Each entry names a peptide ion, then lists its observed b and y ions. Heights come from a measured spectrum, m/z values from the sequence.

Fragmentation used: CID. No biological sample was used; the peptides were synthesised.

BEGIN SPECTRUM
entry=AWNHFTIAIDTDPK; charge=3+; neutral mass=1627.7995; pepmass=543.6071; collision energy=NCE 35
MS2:
m_z:180.100 rel:1 label:y3++
m_z:244.166 rel:51 label:y2
m_z:255.116 rel:1 label:b4++
m_z:258.124 rel:5 label:b2
m_z:288.137 rel:1 label:y5++
m_z:344.679 rel:21 label:y6++
m_z:359.193 rel:4 label:y3
m_z:372.167 rel:1 label:b3
m_z:379.174 rel:6 label:b6++
m_z:380.198 rel:28 label:y7++
m_z:435.716 rel:30 label:b7++
m_z:436.740 rel:11 label:y8++
m_z:460.240 rel:18 label:y4
m_z:471.235 rel:65 label:b8++
m_z:487.264 rel:2 label:y9++
m_z:509.226 rel:2 label:b4
m_z:527.777 rel:53 label:b9++
m_z:560.798 rel:1 label:y10++
m_z:575.267 rel:100 label:y5
m_z:585.291 rel:18 label:b10++
m_z:629.327 rel:2 label:y11++
m_z:635.814 rel:10 label:b11++
m_z:656.294 rel:2 label:b5
m_z:686.349 rel:17 label:y12++
m_z:688.351 rel:74 label:y6
m_z:693.328 rel:45 label:b12++
m_z:741.854 rel:4 label:b13++
m_z:757.342 rel:17 label:b6
m_z:759.388 rel:50 label:y7
m_z:779.388 rel:2 label:y13++
m_z:870.426 rel:32 label:b7
m_z:872.472 rel:7 label:y8
m_z:941.463 rel:38 label:b8
m_z:973.520 rel:1 label:y9
m_z:1054.547 rel:9 label:b9
m_z:1120.589 rel:1 label:y10
m_z:1169.574 rel:1 label:b10
m_z:1270.621 rel:1 label:b11
END SPECTRUM

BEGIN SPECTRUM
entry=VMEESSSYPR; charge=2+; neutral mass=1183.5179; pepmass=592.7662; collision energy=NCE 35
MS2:
m_z:175.119 rel:2 label:y1
m_z:231.116 rel:19 label:b2
m_z:272.172 rel:33 label:y2
m_z:305.153 rel:1 label:y5++
m_z:348.669 rel:1 label:y6++
m_z:360.159 rel:10 label:b3
m_z:413.190 rel:1 label:y7++
m_z:435.235 rel:24 label:y3
m_z:477.712 rel:7 label:y8++
m_z:489.201 rel:14 label:b4
m_z:522.267 rel:20 label:y4
m_z:543.232 rel:18 label:y9++
m_z:576.233 rel:7 label:b5
m_z:609.299 rel:26 label:y5
m_z:663.265 rel:4 label:b6
m_z:696.331 rel:43 label:y6
m_z:750.297 rel:5 label:b7
m_z:825.374 rel:36 label:y7
m_z:913.361 rel:15 label:b8
m_z:954.416 rel:100 label:y8
m_z:1010.414 rel:1 label:b9
m_z:1085.457 rel:4 label:y9
END SPECTRUM

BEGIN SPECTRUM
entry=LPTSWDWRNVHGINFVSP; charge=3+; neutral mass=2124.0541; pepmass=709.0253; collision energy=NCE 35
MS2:
m_z:203.103 rel:2 label:y2
m_z:302.171 rel:1 label:y3
m_z:399.224 rel:1 label:b4
m_z:449.239 rel:1 label:y4
m_z:563.282 rel:1 label:y5
m_z:620.333 rel:1 label:y11++
m_z:628.315 rel:1 label:b10++
m_z:676.366 rel:7 label:y6
m_z:700.330 rel:10 label:b6
m_z:770.886 rel:1 label:y13++
m_z:781.897 rel:2 label:b13++
m_z:863.926 rel:1 label:y14++
m_z:870.447 rel:1 label:y8
m_z:886.409 rel:1 label:b7
m_z:907.442 rel:1 label:y15++
m_z:912.452 rel:7 label:b15++
m_z:957.966 rel:4 label:y16++
m_z:961.987 rel:100 label:b16++
m_z:969.515 rel:1 label:y9
m_z:1005.503 rel:79 label:b17++
m_z:1006.492 rel:15 label:y17++
m_z:1083.558 rel:1 label:y10
END SPECTRUM

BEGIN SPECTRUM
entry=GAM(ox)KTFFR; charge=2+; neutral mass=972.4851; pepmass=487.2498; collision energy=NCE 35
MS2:
m_z:175.119 rel:11 label:y1
m_z:202.602 rel:1 label:b4++
m_z:253.126 rel:1 label:b5++
m_z:276.101 rel:27 label:b3
m_z:322.187 rel:12 label:y2
m_z:326.660 rel:1 label:b6++
m_z:349.703 rel:5 label:y5++
m_z:400.194 rel:2 label:b7++
m_z:404.196 rel:11 label:b4
m_z:423.221 rel:62 label:y6++
m_z:458.739 rel:23 label:y7++
m_z:469.256 rel:74 label:y3
m_z:505.244 rel:7 label:b5
m_z:570.303 rel:100 label:y4
m_z:652.312 rel:4 label:b6
m_z:698.398 rel:46 label:y5
m_z:799.381 rel:14 label:b7
m_z:845.434 rel:7 label:y6
m_z:916.471 rel:1 label:y7
END SPECTRUM

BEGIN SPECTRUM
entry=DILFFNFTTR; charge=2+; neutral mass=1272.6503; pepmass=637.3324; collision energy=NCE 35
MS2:
m_z:229.118 rel:26 label:b2
m_z:276.167 rel:10 label:y2
m_z:342.202 rel:42 label:b3
m_z:377.214 rel:24 label:y3
m_z:393.201 rel:4 label:y6++
m_z:466.735 rel:6 label:y7++
m_z:489.271 rel:49 label:b4
m_z:523.277 rel:69 label:y8++
m_z:524.283 rel:57 label:y4
m_z:750.382 rel:23 label:b6
m_z:785.394 rel:100 label:y6
m_z:897.451 rel:21 label:b7
m_z:932.462 rel:73 label:y7
m_z:998.498 rel:11 label:b8
m_z:1045.547 rel:37 label:y8
m_z:1099.546 rel:2 label:b9
END SPECTRUM